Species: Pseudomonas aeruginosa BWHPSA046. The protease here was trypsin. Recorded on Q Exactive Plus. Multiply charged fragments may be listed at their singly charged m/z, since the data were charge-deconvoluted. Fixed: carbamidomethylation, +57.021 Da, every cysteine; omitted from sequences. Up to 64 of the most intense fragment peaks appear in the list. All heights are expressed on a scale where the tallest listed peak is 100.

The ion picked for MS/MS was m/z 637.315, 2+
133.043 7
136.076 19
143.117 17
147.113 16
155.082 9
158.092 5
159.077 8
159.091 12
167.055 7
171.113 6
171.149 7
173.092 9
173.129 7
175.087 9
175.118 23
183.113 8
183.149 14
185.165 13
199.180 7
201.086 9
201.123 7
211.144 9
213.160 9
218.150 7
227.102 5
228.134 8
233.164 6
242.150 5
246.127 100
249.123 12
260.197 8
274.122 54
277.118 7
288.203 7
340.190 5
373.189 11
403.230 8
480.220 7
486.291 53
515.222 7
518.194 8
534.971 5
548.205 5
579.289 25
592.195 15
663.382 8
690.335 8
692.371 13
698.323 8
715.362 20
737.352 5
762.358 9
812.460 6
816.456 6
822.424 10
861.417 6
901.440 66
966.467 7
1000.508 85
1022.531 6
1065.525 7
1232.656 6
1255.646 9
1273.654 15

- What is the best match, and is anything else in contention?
  CIVWNDPELK
Assignment confidence: high, 99%
Other candidates: none close

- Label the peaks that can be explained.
  a2 at 246.127 | y8 at 1000.508 | y7 at 901.440 | b2 at 274.122 | y4 at 486.291 | y6 at 715.362 | y1 at 147.113 | IV-CO internal at 185.165 | W immonium at 159.091 | b3 at 373.189 | IV internal at 213.160 | y2 at 260.197 | VWND internal at 515.222 | a1 at 133.043 | PE internal at 227.102

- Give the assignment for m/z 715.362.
  m/z 715.362 = y6; the last 6 residues (NDPELK), charge 1+.